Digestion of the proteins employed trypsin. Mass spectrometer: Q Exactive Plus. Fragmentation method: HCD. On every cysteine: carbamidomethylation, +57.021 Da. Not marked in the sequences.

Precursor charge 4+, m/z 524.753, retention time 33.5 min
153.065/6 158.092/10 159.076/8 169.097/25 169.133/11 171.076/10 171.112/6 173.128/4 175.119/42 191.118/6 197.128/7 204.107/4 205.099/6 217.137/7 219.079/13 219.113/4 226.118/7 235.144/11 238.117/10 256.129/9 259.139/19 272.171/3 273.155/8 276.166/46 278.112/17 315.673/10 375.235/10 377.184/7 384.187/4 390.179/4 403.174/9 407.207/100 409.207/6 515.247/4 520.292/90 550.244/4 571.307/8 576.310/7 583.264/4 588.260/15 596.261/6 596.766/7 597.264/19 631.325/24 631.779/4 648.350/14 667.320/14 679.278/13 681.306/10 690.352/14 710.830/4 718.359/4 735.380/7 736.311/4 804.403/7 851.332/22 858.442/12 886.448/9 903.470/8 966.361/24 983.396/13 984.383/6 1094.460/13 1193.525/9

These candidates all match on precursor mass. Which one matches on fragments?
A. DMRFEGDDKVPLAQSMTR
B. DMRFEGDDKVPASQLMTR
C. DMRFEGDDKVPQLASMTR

Candidate B, DMRFEGDDKVPASQLMTR. Number of matched b and y ions: 14 for A, 18 for B and 14 for C.

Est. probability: 0.99
Assigned peaks: 158.09 y1-NH3, 159.08 int(AS), 169.10 int(PA), 169.13 int(VP-CO), 175.12 y1, 197.13 int(VP), 204.11 y3²⁺, 219.08 a2, 238.12 int(PAS-H2O), 256.13 int(PAS), 259.14 y2-NH3, 276.17 y2, 315.67 y5-H2O²⁺, 384.19 int(PASQ), 390.18 y3-NH3, 403.17 b3, 407.21 y3, 520.29 y4, 550.24 b4, 588.26 b10-H2O²⁺, 597.26 b10²⁺, 631.33 y5-NH3, 648.35 y5, 679.28 b5, 681.31 b12²⁺, 718.36 y6-NH3, 735.38 y6, 736.31 b6, 851.33 b7, 886.45 y8-NH3, 903.47 y8, 966.36 b8, 1094.46 b9, 1193.53 b10